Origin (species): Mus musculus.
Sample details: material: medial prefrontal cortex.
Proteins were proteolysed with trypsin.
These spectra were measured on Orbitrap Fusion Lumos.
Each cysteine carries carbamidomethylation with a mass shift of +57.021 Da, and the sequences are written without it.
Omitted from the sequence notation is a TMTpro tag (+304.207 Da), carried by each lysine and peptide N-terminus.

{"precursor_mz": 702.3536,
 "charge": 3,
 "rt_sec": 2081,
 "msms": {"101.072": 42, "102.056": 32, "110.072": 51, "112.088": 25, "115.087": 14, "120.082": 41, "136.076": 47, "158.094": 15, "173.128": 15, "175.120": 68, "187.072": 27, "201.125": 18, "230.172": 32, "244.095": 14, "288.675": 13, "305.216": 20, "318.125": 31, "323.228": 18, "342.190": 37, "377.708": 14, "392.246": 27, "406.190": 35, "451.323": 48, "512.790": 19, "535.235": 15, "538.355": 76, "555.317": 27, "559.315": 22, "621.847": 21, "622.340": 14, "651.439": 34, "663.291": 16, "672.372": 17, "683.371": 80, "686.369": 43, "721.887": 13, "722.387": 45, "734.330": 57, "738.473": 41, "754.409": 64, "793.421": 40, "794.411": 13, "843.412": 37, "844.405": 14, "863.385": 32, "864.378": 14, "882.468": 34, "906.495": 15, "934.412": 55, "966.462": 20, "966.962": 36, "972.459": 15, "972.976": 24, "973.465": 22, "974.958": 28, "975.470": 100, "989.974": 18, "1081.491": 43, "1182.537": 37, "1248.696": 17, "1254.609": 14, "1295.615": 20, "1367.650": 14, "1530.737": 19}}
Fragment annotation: 175.120: y1 +R, 406.190: y3 +AC, 535.235: y4 +E, 663.291: y5 +Q, 734.330: y6 +A, 934.412: y8 +AE, 1081.491: y9 +F, 1182.537: y10 +T, 1295.615: y11 +L, 843.412: y14^2+ +RYA, 288.675: b2^2+ +DR, 512.790: b6^2+, 621.847: b8^2+ +FA, 686.369: b9^2+ +E, 721.887: b10^2+ +A, 158.094: y1-NH3, 318.125: y2-NH3, 559.315: b2-NH3, 722.387: b3-NH3, 793.421: b4-NH3, 906.495: b5-NH3, 392.246: a1, 101.072: Q immonium, 102.056: E immonium, 112.088: R-NH3 immonium, 120.082: F immonium, 136.076: Y immonium, 305.216: cleaved tag
Top hit: DRYALTFAEAQEACR
ID confidence: 0.99
Modifications: only the fixed ones | Theoretical neutral mass: 2104.0332 Da | Mass error: +2.7 ppm | Bond coverage: 12 of 14 | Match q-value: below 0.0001 | Protein: Neurocan core protein (Ncan, P55066) | Species: Mus musculus | Precursor neutral mass: 2104.039 Da
Further peaks fit a co-eluting peptide: SYQAQGEGEISLSK, 3+, precursor 702.39. Ions: 451.323: y1, 538.355: y2, 555.317: b2, 651.439: y3, 683.371: b3, 738.473: y4, 754.409: b4, 882.468: b5